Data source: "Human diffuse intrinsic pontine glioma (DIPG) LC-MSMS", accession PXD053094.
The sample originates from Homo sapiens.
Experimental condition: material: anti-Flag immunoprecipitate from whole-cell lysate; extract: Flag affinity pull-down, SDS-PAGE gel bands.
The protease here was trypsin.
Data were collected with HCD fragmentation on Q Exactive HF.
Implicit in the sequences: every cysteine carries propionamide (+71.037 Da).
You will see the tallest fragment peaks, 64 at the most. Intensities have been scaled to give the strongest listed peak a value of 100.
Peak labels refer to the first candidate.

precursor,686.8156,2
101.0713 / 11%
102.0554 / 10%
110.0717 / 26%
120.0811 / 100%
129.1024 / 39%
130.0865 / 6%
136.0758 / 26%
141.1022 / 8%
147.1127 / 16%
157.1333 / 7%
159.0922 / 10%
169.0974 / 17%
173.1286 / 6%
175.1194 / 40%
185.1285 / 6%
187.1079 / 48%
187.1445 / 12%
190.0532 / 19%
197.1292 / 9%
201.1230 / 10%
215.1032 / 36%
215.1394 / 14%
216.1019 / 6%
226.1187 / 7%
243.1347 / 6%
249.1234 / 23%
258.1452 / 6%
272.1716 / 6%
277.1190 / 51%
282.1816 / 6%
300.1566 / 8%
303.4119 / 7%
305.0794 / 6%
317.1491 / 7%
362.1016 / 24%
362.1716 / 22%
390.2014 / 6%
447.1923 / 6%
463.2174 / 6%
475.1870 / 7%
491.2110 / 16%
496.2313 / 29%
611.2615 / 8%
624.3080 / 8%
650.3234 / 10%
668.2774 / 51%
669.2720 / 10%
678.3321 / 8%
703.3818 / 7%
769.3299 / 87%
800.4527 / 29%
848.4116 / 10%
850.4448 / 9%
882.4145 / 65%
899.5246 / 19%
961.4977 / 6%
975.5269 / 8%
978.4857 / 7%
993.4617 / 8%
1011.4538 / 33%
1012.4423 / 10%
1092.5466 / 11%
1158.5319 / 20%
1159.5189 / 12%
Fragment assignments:
102.0554	E immonium
120.0811	F immonium
175.1194	y1
187.1079	a2
187.1445	int(LT-CO)
197.1292	int(LT-H2O)
215.1032	b2
215.1394	int(LT)
243.1347	int(EL)
249.1234	int(FE-CO)
277.1190	int(FE)
362.1716	b3
390.2014	int(FEL)
463.2174	a4
491.2110	b4
496.2313	y3
611.2615	y4
668.2774	y5
769.3299	y6
882.4145	y7
1011.4538	y8
1158.5319	y9
Proposed sequence: DVFELTGDFCR
Chance of being right: 99%
Alternative assignments: n/a
Modified residues: only the fixed ones | Elemental formula: C60H89N15O20S | Theoretical neutral mass: 1371.6129 Da | Matched intensity: 60% | Bonds covered: 8 of 10 | Protein match: CXXC-type zinc finger protein 1 (CXXC1, Q9P0U4) | Protein's organism: Homo sapiens